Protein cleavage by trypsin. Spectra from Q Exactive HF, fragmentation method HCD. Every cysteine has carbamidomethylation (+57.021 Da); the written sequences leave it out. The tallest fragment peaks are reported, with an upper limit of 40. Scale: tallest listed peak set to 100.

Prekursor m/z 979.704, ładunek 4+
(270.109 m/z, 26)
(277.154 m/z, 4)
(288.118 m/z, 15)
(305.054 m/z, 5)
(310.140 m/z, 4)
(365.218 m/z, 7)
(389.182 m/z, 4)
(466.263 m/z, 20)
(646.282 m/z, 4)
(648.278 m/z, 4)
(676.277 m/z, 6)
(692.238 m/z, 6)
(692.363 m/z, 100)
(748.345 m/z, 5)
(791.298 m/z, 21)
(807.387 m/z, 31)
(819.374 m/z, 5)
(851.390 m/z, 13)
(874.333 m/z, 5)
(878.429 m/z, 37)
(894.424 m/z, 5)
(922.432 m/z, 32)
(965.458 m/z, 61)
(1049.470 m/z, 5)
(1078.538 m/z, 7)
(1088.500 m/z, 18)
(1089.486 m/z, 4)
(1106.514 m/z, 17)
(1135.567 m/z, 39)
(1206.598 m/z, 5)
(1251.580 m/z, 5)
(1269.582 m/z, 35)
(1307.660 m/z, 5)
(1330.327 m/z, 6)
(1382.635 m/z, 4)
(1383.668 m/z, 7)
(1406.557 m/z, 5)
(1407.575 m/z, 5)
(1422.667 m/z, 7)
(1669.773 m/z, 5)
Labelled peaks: 365.218 = y3 +FAK, 466.263 = y4 +T, 692.363 = y6 +PE, 807.387 = y7 +D, 878.429 = y8 +A, 965.458 = y9 +S, 1078.538 = y10 +L, 1135.567 = y11 +G, 1206.598 = y12 +A, 1307.660 = y13 +T, 1422.667 = y14 +D, 1049.470 = y20^2, 277.154 = b2 +YL, 819.374 = b8-H2O, 270.109 = int. PGD, 288.118 = int. TGE, 389.182 = int. GPFS
Proposed sequence: YLGPFSGDSPSYLTGEFPGDYGWDTAGLSADPETFAK
Chance of being right: 90%
Elemental formula: C180H247N39O60
Monoisotopic mass: 3914.7475 Da
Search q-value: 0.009
Measured neutral mass: 3914.787 Da
Residues whose order the peaks leave open: Y1-L2, G3-F17, P18-W23, P32-E33, F35-K37